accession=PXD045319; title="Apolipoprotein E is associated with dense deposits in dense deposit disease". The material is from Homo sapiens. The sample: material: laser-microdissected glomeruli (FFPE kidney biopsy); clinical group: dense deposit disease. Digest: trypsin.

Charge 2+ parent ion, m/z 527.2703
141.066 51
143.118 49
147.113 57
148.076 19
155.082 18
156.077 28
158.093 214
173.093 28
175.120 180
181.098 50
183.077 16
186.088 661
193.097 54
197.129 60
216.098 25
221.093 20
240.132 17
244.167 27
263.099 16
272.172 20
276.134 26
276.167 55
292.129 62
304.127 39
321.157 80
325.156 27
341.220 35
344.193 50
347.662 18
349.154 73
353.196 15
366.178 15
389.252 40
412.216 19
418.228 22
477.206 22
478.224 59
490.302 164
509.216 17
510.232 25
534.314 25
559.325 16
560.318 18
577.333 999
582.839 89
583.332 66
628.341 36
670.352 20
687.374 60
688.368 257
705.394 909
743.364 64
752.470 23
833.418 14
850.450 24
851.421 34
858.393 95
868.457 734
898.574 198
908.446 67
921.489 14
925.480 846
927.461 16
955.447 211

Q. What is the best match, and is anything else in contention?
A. [+57.0215]-AGYQSTLTR
Conf.: 85%

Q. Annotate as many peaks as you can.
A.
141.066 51 unassigned
143.118 49 unassigned
147.113 57 unassigned
148.076 19 unassigned
155.082 18 unassigned
156.077 28 unassigned
158.093 214 a2
173.093 28 unassigned
175.120 180 y1
181.098 50 unassigned
183.077 16 unassigned
186.088 661 b2
193.097 54 internal-GY-CO
197.129 60 unassigned
216.098 25 internal-QS
221.093 20 internal-GY
240.132 17 unassigned
244.167 27 unassigned
263.099 16 unassigned
272.172 20 unassigned
276.134 26 unassigned
276.167 55 y2
292.129 62 internal-YQ
304.127 39 unassigned
321.157 80 a3
325.156 27 unassigned
341.220 35 unassigned
344.193 50 y6-H2O^2+
347.662 18 unassigned
349.154 73 b3
353.196 15 y6^2+
366.178 15 unassigned
389.252 40 y3
412.216 19 unassigned
418.228 22 unassigned
477.206 22 b4
478.224 59 unassigned
490.302 164 y4
509.216 17 unassigned
510.232 25 unassigned
534.314 25 unassigned
559.325 16 y5-H2O
560.318 18 unassigned
577.333 999 y5
582.839 89 unassigned
583.332 66 unassigned
628.341 36 unassigned
670.352 20 unassigned
687.374 60 y6-H2O
688.368 257 y6-NH3
705.394 909 y6
743.364 64 unassigned
752.470 23 unassigned
833.418 14 unassigned
850.450 24 y7-H2O
851.421 34 y7-NH3
858.393 95 unassigned
868.457 734 y7
898.574 198 unassigned
908.446 67 y8-NH3
921.489 14 unassigned
925.480 846 y8
927.461 16 unassigned
955.447 211 unassigned

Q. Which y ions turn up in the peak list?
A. y1, y2, y3, y4, y5, y6, y7 and y8.